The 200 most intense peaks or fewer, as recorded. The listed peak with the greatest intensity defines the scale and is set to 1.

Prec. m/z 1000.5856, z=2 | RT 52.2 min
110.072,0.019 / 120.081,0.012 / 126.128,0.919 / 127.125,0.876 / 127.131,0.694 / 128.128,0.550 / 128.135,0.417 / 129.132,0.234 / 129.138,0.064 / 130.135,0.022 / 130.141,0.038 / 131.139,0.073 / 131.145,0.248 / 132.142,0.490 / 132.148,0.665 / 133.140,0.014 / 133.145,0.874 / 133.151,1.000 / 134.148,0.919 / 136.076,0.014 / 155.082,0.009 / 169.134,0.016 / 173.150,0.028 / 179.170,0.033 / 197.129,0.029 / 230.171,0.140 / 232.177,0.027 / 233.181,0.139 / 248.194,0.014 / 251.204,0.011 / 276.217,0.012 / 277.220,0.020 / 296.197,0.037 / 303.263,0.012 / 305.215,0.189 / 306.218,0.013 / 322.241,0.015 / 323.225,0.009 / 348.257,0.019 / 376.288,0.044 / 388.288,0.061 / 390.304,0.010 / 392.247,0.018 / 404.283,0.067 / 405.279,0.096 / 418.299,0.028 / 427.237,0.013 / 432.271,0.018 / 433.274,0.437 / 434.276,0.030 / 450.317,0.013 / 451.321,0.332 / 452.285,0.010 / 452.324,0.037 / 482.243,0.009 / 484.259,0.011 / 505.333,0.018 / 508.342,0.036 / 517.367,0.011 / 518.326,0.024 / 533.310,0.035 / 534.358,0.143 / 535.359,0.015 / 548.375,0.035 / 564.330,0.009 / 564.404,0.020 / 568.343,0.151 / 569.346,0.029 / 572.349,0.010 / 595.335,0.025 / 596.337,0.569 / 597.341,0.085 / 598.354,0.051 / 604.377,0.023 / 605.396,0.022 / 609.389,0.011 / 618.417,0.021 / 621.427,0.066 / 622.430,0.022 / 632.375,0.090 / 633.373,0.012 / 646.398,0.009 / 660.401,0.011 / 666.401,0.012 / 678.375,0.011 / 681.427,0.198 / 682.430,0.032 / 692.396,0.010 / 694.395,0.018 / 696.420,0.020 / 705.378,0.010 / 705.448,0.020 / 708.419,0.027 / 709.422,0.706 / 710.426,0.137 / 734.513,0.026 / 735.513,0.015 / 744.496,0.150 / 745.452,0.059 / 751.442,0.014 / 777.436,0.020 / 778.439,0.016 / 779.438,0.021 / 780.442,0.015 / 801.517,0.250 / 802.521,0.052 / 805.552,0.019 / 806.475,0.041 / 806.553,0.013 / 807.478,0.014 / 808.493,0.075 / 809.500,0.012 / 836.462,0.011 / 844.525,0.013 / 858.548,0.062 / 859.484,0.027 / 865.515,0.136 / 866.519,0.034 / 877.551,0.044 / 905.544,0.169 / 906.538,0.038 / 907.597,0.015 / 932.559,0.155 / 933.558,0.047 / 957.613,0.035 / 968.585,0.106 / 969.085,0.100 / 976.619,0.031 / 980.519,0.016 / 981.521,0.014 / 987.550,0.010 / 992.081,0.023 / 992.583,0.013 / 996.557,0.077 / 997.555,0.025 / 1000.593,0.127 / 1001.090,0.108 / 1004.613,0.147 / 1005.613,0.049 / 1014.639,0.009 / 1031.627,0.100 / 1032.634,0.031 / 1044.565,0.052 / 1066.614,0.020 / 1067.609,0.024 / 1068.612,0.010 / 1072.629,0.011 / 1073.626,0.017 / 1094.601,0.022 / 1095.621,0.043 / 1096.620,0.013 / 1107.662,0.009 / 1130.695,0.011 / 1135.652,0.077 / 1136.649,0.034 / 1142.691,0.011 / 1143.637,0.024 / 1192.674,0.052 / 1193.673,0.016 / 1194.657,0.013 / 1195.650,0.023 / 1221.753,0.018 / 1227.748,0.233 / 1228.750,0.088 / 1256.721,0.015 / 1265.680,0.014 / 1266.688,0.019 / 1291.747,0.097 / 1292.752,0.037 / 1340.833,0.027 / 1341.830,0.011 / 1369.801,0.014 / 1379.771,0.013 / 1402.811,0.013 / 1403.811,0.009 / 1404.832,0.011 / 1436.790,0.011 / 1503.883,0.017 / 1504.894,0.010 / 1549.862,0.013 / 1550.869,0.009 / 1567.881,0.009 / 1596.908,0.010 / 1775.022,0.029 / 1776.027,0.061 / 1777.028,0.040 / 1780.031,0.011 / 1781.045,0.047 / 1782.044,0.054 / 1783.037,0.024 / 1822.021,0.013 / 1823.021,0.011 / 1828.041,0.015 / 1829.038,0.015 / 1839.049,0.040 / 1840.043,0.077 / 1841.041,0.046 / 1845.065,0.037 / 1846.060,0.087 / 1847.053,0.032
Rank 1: [TMTpro]-QYLPVVMGPLM[Oxidation]K[TMTpro]
Confidence in the match: 0.99
Also possible: -
PTMs: a TMTpro tag on the N-terminus, oxidation on M11 and a TMTpro tag on K12
Explained intensity: 82%
Cleavages seen: 10 of 11
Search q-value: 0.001
Protein: Importin-5 (IPO5, O00410)
Protein positions: 621-632
Neutral mass: 1999.157 Da
Termini: one end was not made by the enzyme
Annotation:
y1 +K[TMTpro] 451.321
y2 +M[Oxidation] 598.354
y4 +PL 808.493
y5 +G 865.515
y6 +M 996.557
y7 +V 1095.621
y9 +PV 1291.747
y10 +L 1404.832
y11 +Y 1567.881
b1 +[TMTpro]-Q 433.274
b2 +Y 596.337
b3 +L 709.422
b4 +P 806.475
b5 +V 905.544
b6 +V 1004.613
b7 +M 1135.652
b8 +G 1192.674
b10 +PL 1402.811
y2-CH4SO 534.358
y4-CH4SO 744.496
y5-CH4SO 801.517
y6-CH4SO 932.559
y7-CH4SO 1031.627
y8-CH4SO 1130.695
y9-CH4SO 1227.748
y10-CH4SO 1340.833
b3-NH3 692.396
a1 405.279
a2 568.343
a3 681.427
a5 877.551
a6 976.619
a7 1107.662
precursor-CH4SO++ 968.585
GP internal 155.082
PV-CO internal 169.134
PV internal 197.129
PVV internal 296.197
PVVM internal 427.237
PVVMG internal 484.259
imm(Y) 136.076
tag ion 305.215
reporter ion 126.128
reporter ion 127.125
reporter ion 127.131
reporter ion 128.128
reporter ion 128.135
reporter ion 129.132
reporter ion 129.138
reporter ion 130.135
reporter ion 130.141
reporter ion 131.139
reporter ion 131.145
reporter ion 132.142
reporter ion 132.148
reporter ion 133.140
reporter ion 133.145
reporter ion 133.151
reporter ion 134.148
tag ion 13C 306.218
b1 13C 434.276
y1 13C 452.324
y2-CH4SO 13C 535.359
a2 13C 569.346
b2 13C 597.341
a3 13C 682.430
b3 13C 710.426
y5-CH4SO 13C 802.521
b4 13C 807.478
y4 13C 809.500
y5 13C 866.519
y6-CH4SO 13C 933.558
precursor-CH4SO++ 13C 969.085
y6 13C 997.555
b6 13C 1005.613
y7-CH4SO 13C 1032.634
y7 13C 1096.620
b7 13C 1136.649
b8 13C 1193.673
y9-CH4SO 13C 1228.750
y9 13C 1292.752
y10-CH4SO 13C 1341.830
b10 13C 1403.811

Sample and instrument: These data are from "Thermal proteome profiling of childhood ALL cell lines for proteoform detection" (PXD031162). The origin of the sample is Homo sapiens. Cleaved with trypsin. MS instrument: Q Exactive HF | fragmentation: HCD.